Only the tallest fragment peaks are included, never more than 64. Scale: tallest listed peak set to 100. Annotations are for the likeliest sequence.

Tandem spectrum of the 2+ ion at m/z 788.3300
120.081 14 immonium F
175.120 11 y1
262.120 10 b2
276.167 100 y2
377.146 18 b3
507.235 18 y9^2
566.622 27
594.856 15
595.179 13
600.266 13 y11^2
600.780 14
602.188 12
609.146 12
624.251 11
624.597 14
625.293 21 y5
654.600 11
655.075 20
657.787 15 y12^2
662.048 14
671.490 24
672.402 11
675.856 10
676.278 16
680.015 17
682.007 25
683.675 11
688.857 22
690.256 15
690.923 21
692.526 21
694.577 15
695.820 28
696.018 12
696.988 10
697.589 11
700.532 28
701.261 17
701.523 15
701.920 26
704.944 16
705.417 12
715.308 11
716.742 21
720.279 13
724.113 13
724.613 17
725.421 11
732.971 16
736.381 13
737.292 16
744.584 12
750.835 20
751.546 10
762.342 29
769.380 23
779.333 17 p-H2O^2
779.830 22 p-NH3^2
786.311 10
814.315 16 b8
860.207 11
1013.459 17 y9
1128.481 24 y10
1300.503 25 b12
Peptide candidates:
#1 FNDAN(deam)GGHHSFDTR 99%
Elemental formula: C66H90N22O24
Calculated monoisotopic mass: 1574.6498 Da
Share of listed intensity explained: 30%
Backbone bonds with an ion: 8 of 13
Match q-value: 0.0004
Measured neutral mass: 1574.645 Da
Order taken from the database: F1-N2, G6-H8, S10-D12

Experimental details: Digestion of the proteins employed trypsin. Peptides were fragmented with HCD and the spectra were recorded on LTQ Orbitrap Elite.